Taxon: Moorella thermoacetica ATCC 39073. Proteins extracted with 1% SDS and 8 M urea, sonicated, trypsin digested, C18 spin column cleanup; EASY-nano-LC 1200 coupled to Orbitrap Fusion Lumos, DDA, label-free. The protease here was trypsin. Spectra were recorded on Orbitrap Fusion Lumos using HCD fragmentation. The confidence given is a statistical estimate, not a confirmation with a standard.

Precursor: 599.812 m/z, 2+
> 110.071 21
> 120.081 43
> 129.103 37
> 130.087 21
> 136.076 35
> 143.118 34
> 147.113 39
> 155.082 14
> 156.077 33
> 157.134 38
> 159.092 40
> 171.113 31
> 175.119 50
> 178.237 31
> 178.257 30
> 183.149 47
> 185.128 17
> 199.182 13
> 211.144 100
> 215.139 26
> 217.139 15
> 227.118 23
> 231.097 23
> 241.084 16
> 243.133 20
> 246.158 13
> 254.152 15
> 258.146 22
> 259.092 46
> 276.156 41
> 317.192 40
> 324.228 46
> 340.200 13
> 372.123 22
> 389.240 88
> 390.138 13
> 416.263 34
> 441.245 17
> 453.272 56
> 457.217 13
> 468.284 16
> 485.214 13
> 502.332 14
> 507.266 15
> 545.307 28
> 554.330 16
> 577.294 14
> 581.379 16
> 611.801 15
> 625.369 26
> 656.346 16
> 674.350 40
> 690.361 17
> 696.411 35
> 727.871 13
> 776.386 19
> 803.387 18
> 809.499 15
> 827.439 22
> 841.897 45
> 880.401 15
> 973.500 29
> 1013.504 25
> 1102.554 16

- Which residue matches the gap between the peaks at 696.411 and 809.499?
  Gap 113.088: leucine or isoleucine (L/I), residue mass 113.084.

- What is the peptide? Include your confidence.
  EEMLAAITLAH (99%)

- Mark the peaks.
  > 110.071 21 [immonium H]
> 120.081 43 [none]
> 129.103 37 [none]
> 130.087 21 [none]
> 136.076 35 [none]
> 143.118 34 [none]
> 147.113 39 [none]
> 155.082 14 [none]
> 156.077 33 [y1]
> 157.134 38 [none]
> 159.092 40 [none]
> 171.113 31 [none]
> 175.119 50 [none]
> 178.237 31 [none]
> 178.257 30 [none]
> 183.149 47 [none]
> 185.128 17 [none]
> 199.182 13 [none]
> 211.144 100 [none]
> 215.139 26 [none]
> 217.139 15 [none]
> 227.118 23 [y2]
> 231.097 23 [a2]
> 241.084 16 [b2-H2O]
> 243.133 20 [none]
> 246.158 13 [none]
> 254.152 15 [none]
> 258.146 22 [none]
> 259.092 46 [b2]
> 276.156 41 [none]
> 317.192 40 [none]
> 324.228 46 [none]
> 340.200 13 [y3]
> 372.123 22 [b3-H2O]
> 389.240 88 [none]
> 390.138 13 [b3]
> 416.263 34 [none]
> 441.245 17 [y4]
> 453.272 56 [none]
> 457.217 13 [none]
> 468.284 16 [none]
> 485.214 13 [b4-H2O]
> 502.332 14 [none]
> 507.266 15 [none]
> 545.307 28 [none]
> 554.330 16 [y5]
> 577.294 14 [none]
> 581.379 16 [none]
> 611.801 15 [none]
> 625.369 26 [y6]
> 656.346 16 [none]
> 674.350 40 [none]
> 690.361 17 [none]
> 696.411 35 [y7]
> 727.871 13 [none]
> 776.386 19 [none]
> 803.387 18 [none]
> 809.499 15 [y8]
> 827.439 22 [none]
> 841.897 45 [none]
> 880.401 15 [none]
> 973.500 29 [none]
> 1013.504 25 [none]
> 1102.554 16 [none]